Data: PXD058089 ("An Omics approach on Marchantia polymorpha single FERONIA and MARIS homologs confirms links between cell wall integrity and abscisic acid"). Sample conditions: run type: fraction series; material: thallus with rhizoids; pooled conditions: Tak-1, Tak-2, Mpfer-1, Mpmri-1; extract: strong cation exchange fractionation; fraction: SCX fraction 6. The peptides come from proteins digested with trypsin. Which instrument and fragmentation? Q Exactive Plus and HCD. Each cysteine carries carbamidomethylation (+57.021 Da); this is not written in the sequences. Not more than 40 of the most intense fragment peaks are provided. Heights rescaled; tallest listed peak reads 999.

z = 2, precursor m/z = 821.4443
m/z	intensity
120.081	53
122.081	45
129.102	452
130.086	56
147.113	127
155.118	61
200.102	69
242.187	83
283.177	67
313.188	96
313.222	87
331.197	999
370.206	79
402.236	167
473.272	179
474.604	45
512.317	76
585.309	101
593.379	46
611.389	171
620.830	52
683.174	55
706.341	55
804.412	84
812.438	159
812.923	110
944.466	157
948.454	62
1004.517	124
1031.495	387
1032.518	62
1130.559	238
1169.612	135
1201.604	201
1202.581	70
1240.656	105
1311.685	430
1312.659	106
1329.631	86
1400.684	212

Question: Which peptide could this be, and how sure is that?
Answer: KLAQAVSGGELDAAPSK
Chance of being right: 0.99

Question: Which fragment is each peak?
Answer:
  147.113 y1 +K
  331.197 y3 +PS
  402.236 y4 +A
  473.272 y5 +A
  944.466 y10
  1031.495 y11 +S
  1130.559 y12 +V
  1201.604 y13 +A
  1400.684 y15 +AQ
  242.187 b2 +KL
  313.222 b3 +A
  512.317 b5 +QA
  611.389 b6 +V
  1169.612 b12
  585.309 b12^2
  1240.656 b13 +A
  620.830 b13^2
  1311.685 b14 +A
  129.102 y1-H2O
  130.086 y1-NH3
  313.188 y3-H2O
  593.379 b6-H2O
  812.438 precursor-H2O^2
  812.923 precursor-NH3^2
  200.102 int AQ
  370.206 int AQAV

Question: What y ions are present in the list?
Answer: y1, y3, y4, y5, y10, y11, y12, y13 and y15.

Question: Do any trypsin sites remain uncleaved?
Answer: Missed cleavage count: 1; located after K1.